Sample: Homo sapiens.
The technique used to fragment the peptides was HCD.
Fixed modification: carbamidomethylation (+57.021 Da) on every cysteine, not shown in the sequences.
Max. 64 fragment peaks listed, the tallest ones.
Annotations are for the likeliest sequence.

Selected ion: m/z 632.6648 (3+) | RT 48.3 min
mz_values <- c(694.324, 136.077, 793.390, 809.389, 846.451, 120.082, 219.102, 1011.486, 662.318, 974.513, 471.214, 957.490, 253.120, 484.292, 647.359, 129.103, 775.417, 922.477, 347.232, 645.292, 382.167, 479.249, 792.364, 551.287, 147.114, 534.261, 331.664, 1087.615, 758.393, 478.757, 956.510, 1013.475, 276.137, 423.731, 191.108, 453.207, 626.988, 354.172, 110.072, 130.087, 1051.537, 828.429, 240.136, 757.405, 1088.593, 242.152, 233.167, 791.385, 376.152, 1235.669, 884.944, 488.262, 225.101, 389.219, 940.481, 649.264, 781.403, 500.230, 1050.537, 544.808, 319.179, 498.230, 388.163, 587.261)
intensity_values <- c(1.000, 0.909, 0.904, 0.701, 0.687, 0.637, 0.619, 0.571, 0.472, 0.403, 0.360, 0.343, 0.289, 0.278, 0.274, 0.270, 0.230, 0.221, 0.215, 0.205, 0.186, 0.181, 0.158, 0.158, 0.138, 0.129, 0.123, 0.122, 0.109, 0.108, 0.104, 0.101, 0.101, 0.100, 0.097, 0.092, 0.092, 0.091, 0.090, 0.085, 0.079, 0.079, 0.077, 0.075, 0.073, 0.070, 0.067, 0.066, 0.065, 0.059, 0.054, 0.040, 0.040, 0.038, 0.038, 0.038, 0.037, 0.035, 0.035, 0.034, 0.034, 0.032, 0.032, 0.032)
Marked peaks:
110.07 Imm-H
120.08 Imm-F
129.10 y1-H2O
130.09 y1-NH3
136.08 Imm-Y
147.11 y1
225.10 internal HS
240.14 b2-H2O
242.15 internal LQ
276.14 internal FQ
331.66 b5++
347.23 y3
388.16 internal YHS
389.22 internal QFL
423.73 y7++
478.76 y8-H2O++
479.25 y8-NH3++
484.29 y4
500.23 internal AQYH
534.26 b4
626.99 p-NH3+++
645.29 b5-NH3
647.36 y5
662.32 b5
757.41 y6-H2O
758.39 y6-NH3
775.42 y6
791.39 b6-H2O
792.36 b6-NH3
809.39 b6
846.45 y7
922.48 b7
956.51 y8-H2O
957.49 y8-NH3
974.51 y8
1050.54 b8
Proposed peptides:
1) KEEFQFLQAQYHSLK	0.99
Mods: none
Calculated mass: 1894.9577 Da
Precursor error: +7.8 ppm
Residues whose order the peaks leave open: K1-F4, S13-L14